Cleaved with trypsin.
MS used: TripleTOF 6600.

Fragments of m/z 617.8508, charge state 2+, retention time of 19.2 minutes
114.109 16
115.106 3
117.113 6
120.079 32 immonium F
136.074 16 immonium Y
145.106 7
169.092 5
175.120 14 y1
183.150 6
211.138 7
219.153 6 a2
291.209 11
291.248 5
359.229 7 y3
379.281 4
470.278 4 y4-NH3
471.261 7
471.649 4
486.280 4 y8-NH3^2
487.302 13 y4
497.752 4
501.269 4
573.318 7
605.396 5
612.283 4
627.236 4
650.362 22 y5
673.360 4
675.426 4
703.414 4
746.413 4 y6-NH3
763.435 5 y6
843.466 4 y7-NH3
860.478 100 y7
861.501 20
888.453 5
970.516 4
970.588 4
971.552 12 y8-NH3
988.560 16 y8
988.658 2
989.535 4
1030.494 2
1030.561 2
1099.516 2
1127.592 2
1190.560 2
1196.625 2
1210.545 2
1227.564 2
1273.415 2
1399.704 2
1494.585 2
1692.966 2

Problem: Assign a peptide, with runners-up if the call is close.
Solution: FVQPLYQAIR [99%]

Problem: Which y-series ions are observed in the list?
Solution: y1, y3, y4, y5, y6, y7 and y8.